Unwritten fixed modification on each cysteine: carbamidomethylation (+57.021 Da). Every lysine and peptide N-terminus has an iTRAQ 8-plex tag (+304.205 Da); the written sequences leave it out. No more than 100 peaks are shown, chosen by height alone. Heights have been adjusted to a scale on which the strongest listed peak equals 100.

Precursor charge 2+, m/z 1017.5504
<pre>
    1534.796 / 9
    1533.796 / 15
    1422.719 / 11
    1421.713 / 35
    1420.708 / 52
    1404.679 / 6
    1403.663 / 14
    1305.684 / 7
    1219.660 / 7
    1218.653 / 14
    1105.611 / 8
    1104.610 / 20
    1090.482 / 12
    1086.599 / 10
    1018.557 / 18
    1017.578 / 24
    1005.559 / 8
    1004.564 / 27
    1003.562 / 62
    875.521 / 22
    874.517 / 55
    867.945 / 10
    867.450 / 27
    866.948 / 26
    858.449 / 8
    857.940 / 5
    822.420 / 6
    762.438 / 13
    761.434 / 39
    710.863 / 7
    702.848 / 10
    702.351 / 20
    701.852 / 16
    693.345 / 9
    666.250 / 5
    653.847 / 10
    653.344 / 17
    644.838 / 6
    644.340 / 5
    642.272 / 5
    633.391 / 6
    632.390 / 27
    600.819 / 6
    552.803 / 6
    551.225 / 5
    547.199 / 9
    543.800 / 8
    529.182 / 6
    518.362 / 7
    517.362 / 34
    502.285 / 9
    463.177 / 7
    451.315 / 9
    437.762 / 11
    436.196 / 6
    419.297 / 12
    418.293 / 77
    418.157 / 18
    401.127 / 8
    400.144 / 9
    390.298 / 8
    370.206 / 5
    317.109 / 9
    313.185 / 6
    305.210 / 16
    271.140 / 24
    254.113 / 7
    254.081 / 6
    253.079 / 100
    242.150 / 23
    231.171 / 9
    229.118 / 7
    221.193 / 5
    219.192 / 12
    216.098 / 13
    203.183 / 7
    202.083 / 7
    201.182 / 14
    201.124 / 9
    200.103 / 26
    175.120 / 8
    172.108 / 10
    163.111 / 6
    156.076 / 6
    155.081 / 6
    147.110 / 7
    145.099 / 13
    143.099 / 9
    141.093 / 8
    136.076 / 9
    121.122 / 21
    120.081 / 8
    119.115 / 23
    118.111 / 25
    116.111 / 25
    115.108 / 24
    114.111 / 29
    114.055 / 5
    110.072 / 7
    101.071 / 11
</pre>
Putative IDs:
1. IVDEIETNSDIQAAVL [99%]
Modified residues: only the fixed ones; Formula: C81[13C]7H148N21[15N]O32; Theoretical neutral mass: 2033.0835 Da; Bonds covered: 12 of 15; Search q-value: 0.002; Cleavage: one end was not made by the enzyme; Order not shown by the fragments: Q12-A14, V15-L16
Ion assignments: 101.07 (immonium Q), 114.11 (reporter), 115.11 (reporter), 116.11 (reporter), 118.11 (reporter), 119.12 (reporter), 121.12 (reporter), 231.17 (y2), 242.15 (int(AAV)), 271.14 (int(QAA)), 305.21 (cleaved tag), 313.19 (int(IQA)), 317.11 (int(NSD)), 370.21 (int(QAAV)), 390.30 (a1), 418.16 (int(TNSD)), 418.29 (b1), 419.30 (b1 iso1), 517.36 (b2), 518.36 (b2 iso1), 632.39 (b3), 633.39 (b3 iso1), 761.43 (b4), 762.44 (b4 iso1), 874.52 (b5), 875.52 (b5 iso1), 1003.56 (b6), 1004.56 (b6 iso1), 1005.56 (b6 iso2), 1086.60 (b7-H2O), 1104.61 (b7), 1105.61 (b7 iso1), 1218.65 (b8), 1219.66 (b8 iso1), 1305.68 (b9), 1420.71 (b10), 1421.71 (b10 iso1), 1422.72 (b10 iso2), 1533.80 (b11), 1534.80 (b11 iso1)

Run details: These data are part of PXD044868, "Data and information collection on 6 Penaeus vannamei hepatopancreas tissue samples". The biological material was derived from Penaeus vannamei. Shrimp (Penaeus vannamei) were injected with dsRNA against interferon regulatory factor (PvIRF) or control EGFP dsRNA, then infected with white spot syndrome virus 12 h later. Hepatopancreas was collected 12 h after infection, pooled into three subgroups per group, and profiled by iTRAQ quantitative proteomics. The sample: material: hepatopancreas; treatment: white spot syndrome virus infection; time: 12 h post infection. Proteins were cut into peptides with trypsin. For these measurements the instrument was Q Exactive HF.